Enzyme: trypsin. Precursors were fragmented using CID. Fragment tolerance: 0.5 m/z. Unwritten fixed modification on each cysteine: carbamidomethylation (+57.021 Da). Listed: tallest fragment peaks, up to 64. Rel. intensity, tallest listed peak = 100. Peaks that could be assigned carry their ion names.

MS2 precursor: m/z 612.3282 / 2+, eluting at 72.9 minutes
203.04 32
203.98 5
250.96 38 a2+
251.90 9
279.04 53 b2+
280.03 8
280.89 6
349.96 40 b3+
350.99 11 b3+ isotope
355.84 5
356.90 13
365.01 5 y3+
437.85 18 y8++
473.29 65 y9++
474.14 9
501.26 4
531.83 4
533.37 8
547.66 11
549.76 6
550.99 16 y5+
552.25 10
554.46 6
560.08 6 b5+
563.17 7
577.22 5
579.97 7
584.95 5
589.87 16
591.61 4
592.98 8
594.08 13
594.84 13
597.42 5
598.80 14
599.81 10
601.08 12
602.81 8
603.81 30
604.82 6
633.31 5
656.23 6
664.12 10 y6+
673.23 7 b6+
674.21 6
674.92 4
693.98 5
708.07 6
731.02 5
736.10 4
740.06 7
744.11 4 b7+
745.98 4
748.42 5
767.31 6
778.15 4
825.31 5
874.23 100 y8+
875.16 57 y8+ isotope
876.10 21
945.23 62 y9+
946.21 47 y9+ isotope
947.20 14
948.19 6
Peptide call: FMAPILADFAK (0.98)
Modifications: none
Calculated monoisotopic mass: 1222.6420 Da
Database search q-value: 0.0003
Neutral mass: 1222.642 Da
Order taken from the database: F1-M2, P4-I5, F9-K11